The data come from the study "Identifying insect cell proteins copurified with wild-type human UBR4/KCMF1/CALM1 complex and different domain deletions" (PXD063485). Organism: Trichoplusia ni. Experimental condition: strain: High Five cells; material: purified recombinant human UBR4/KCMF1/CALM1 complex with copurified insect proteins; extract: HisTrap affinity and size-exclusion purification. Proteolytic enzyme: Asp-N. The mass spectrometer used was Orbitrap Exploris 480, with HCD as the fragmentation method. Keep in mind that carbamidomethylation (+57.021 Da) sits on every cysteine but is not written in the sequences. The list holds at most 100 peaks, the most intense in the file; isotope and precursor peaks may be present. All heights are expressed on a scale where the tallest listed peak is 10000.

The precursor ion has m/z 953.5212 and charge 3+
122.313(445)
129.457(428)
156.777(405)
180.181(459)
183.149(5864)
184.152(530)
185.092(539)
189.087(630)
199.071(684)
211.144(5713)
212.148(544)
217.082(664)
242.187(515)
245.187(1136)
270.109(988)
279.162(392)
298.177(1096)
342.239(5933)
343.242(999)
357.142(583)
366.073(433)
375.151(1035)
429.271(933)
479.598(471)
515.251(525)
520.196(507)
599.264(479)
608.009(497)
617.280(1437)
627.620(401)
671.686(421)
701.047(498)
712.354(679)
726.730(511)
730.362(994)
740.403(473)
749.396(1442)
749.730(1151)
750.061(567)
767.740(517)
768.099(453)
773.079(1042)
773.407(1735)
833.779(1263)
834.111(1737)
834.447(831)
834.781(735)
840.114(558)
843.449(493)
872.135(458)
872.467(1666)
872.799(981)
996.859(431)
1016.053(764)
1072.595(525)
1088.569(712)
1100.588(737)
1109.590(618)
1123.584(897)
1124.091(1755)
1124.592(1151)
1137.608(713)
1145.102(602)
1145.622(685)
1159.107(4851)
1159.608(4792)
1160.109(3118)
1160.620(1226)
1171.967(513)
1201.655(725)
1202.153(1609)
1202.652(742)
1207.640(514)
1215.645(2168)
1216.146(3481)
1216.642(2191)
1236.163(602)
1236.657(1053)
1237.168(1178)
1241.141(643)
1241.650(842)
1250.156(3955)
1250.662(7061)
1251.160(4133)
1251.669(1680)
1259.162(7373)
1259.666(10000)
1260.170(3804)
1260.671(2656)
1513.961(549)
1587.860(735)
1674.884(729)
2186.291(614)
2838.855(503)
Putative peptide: DTASLELLKEYKTERPVNSAALSPIL, very likely, 90%
Modified residues: none; Elemental formula: C127H212N32O42; Explained intensity: 72%; Bond coverage: 11 of 25; Protein match: Eukaryotic translation initiation factor 3 subunit I (LOC113494477, A0A7E5VK21); Taxon: Trichoplusia ni; Observed mass: 2857.542 Da; Stretches of unproven order: D1-T2, A3-S4, L5-E6, K9-E10, Y11-A20
Assigned peaks:
PI-CO internal 183.149
PI-CO internal 13C 184.152
SP internal 185.092
a2 189.087
b2-H2O 199.071
PI internal 211.144
PI internal 13C 212.148
b2 217.082
LK internal 242.187
y2 245.187
b3-H2O 270.109
LSP internal 298.177
y3 342.239
y3 13C 343.242
b4-H2O 357.142
b4 375.151
y4 429.271
b6-H2O 599.264
b6 617.280
b7-H2O 712.354
b7 730.362
b8 843.449
a10 1072.595
b10 1100.588
b20++ 1123.584
b20++ 13C 1124.091
b20++ 13C2 1124.592
b21++ 1159.107
b21++ 13C 1159.608
b21++ 13C2 1160.109
b21++ 13C3 1160.620
b22++ 1215.645
b22++ 13C 1216.146
b22++ 13C2 1216.642
b23-H2O++ 1250.156
b23-NH3++ 1250.662
b23-NH3++ 13C 1251.160
b23-NH3++ 13C2 1251.669
b23++ 1259.162
b23++ 13C 1259.666
b23++ 13C2 1260.170
b23++ 13C3 1260.671